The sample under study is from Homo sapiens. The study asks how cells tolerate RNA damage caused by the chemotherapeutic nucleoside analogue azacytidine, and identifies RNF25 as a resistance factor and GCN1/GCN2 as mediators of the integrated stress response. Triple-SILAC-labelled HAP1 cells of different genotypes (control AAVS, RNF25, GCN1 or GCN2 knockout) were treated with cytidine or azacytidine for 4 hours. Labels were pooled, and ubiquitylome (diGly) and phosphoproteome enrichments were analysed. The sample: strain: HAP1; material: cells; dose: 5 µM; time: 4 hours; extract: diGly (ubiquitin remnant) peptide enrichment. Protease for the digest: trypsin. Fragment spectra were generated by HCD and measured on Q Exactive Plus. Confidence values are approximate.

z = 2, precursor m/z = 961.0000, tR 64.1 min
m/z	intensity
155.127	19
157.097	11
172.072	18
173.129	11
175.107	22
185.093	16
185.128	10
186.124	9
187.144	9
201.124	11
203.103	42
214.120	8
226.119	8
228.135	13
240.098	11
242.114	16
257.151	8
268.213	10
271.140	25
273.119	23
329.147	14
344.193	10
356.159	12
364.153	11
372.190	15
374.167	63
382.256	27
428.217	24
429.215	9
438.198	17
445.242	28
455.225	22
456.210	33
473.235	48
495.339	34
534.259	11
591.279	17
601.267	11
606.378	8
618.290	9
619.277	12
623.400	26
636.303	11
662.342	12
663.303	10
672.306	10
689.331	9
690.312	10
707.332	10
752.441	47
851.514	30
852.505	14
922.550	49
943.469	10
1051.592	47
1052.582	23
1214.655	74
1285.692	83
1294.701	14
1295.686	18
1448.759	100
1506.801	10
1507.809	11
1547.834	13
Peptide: TTGNVYAYEAVEQLNIK(+8)
Confidence: 99%
Modified residues: a heavy SILAC label on K17
Monoisotopic mass: 1919.9720 Da
Precursor error: +7.0 ppm
Intensity explained: 78%
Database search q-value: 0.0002
From protein: RING-type E3 ubiquitin-protein ligase PPIL2 (PPIL2, Q13356)
Taxon: Homo sapiens
Fragment ions: 155.127 (y1), 172.072 (internal-GN), 175.107 (a2), 185.093 (b2-H2O), 186.124 (internal-NV-CO), 203.103 (b2), 214.120 (internal-NV), 228.135 (internal-LN), 242.114 (b3-H2O), 268.213 (y2), 271.140 (internal-GNV), 273.119 (internal-TGN), 356.159 (b4-H2O), 364.153 (internal-AYE), 372.190 (internal-TGNV), 374.167 (b4), 382.256 (y3), 428.217 (internal-AVEQ), 445.242 (a5), 455.225 (b5-H2O), 456.210 (b5-NH3), 473.235 (b5), 495.339 (y4), 606.378 (y5-NH3), 618.290 (b6-H2O), 619.277 (b6-NH3), 623.400 (y5), 636.303 (b6), 689.331 (b7-H2O), 690.312 (b7-NH3), 707.332 (b7), 752.441 (y6), 851.514 (y7), 922.550 (y8), 1051.592 (y9), 1214.655 (y10), 1285.692 (y11), 1448.759 (y12), 1547.834 (y13)